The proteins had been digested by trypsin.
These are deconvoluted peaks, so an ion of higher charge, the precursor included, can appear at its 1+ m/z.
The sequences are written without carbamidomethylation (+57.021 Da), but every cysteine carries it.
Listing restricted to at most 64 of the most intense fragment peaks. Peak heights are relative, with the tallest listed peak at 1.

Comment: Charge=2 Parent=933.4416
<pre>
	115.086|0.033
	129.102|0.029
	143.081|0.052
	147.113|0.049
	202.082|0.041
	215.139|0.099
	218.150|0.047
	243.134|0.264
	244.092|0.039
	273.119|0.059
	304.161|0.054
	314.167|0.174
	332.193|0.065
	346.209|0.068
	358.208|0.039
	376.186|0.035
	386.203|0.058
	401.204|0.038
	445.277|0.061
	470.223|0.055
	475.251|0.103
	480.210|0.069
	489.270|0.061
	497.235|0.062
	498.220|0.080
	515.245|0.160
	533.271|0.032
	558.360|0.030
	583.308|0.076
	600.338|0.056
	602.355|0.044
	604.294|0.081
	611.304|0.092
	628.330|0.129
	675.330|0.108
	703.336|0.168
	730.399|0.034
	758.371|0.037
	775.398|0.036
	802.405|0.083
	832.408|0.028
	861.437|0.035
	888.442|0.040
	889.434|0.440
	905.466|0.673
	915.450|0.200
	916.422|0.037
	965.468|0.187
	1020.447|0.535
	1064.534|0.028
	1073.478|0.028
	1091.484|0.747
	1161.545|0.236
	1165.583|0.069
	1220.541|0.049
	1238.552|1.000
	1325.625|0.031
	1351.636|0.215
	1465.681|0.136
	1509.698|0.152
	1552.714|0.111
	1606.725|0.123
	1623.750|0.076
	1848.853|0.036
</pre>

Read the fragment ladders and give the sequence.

A precursor at m/z 933.4416 with charge 2+ means a neutral mass of 1864.869 Da.

The y ladder begins at 19.018 (water plus a proton) and is read from the C-terminus:
y1 147.113: +128.095 = K
y2 218.150: +71.037 = A
y3 346.209: +128.059 = Q
y4 475.251: +129.042 = E
y5 604.294: +129.043 = E
y6 675.330: +71.036 = A
y(n) 1020.447: +345.117 = residues left unassigned
y(n) 1091.484: +71.037 = A
y(n) 1238.552: +147.068 = F
y(n) 1351.636: +113.084 = L/I
y(n) 1465.681: +114.045 = N
y(n) 1552.714: +87.033 = S
y(n) 1623.750: +71.036 = A
The gap from the last y ion to the whole peptide (MH+) is 242.13, which corresponds to tentatively E + L/I, or K + N, order unknown

We read the b series from the N-terminus, starting from a proton (1.007):
b2 243.134: +242.127 = tentatively E + L/I, or K + N, order unknown
b3 314.167: +71.033 = A
b4 401.204: +87.037 = S
b5 515.245: +114.041 = N
b6 628.330: +113.085 = L/I
b7 775.398: +147.068 = F

From these steps alone: [242.127]ASNLFA[345.117]AEEQAK. L is written for L/I.

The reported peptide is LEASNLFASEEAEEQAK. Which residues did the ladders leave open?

Gap 242.127 -> LE (242.127)
Gap 345.117 -> SEE (345.117)
The whole peptide comes to 1864.869 Da, against 1864.869 measured.

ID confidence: firm
Peak annotations:
129.102: y1-H2O
147.113: y1
202.082: internal-SN
215.139: a2
218.150: y2
243.134: b2
273.119: internal-ASN
314.167: b3
346.209: y3
386.203: internal-ASNL
401.204: b4
475.251: y4
497.235: b5-H2O
498.220: b5-NH3
515.245: b5
600.338: a6
604.294: y5
611.304: b6-NH3
628.330: b6
675.330: y6
758.371: b7-NH3
775.398: b7
915.450: b9-H2O
1020.447: y9
1073.478: y10-H2O
1091.484: y10
1220.541: y11-H2O
1238.552: y11
1351.636: y12
1465.681: y13
1552.714: y14
1606.725: y15-NH3
1623.750: y15